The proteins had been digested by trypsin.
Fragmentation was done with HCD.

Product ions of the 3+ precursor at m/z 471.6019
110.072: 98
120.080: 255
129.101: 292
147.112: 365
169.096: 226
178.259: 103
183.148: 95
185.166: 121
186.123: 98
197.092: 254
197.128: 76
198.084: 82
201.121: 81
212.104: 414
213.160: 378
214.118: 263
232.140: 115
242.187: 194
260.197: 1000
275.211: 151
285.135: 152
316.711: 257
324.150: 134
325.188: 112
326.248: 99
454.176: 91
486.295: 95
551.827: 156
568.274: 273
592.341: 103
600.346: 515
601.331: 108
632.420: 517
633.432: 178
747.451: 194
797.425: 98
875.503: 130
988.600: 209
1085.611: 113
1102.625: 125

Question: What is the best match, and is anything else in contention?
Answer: VNPNLQDPFLKK
Probability: 99%

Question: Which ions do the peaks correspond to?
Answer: imm(F) = 120.080; y1-H2O+ = 129.101; y1+ = 147.112; a2+ = 186.123; b2-NH3+ = 197.092; int(NP) = 212.104; b2+ = 214.118; int(LK) = 242.187; y2+ = 275.211; y5++ = 316.711; int(PNL) = 325.188; y9++ = 551.827; int(PNLQD) = 568.274; y10++ = 600.346; y5+ = 632.420; y6+ = 747.451; y7+ = 875.503; y8+ = 988.600; y9-NH3+ = 1085.611; y9+ = 1102.625

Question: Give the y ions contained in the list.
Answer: y1, y2, y5, y6, y7, y8, y9 and y10.

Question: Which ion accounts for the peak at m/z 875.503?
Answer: m/z 875.503 corresponds to y7+, i.e. the last 7 residues (QDPFLKK), charge 1+.

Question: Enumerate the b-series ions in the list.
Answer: b2.

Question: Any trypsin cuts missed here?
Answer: 1 missed, following K11.